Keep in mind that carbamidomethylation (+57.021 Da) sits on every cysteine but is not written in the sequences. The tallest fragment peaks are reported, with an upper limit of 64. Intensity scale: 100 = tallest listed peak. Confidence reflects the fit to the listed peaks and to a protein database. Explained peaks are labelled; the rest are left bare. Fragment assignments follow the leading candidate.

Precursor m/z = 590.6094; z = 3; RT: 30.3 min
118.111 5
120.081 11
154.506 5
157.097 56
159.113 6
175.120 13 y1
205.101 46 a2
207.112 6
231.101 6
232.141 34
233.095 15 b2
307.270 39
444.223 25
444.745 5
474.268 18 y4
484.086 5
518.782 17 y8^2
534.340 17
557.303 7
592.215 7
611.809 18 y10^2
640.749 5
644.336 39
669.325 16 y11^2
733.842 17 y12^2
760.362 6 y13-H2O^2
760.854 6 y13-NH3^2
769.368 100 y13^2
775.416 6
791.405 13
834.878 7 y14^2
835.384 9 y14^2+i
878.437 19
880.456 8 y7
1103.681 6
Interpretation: TMAEDADRKYDEVAR [99%]
Mods: none; Chemical formula: C72H116N22O28S; Calculated monoisotopic mass: 1768.8050 Da; Error: +0.8 ppm; Bonds covered: 9 of 14

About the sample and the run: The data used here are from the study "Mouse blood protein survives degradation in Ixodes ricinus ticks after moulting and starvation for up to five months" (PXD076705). Sample from Ixodes ricinus. Pooled ticks were crushed in PBS with protease inhibitor, then reduced, alkylated and cleaned by SP3. Trypsin/Lys-C digest; nano C18 LC with a 66 min gradient; Q Exactive data-dependent acquisition, top 12. The sample: material: whole tick protein extract (pooled ticks). Proteolysis was carried out with trypsin. Peptides were fragmented with HCD and the spectra were recorded on Q Exactive HF.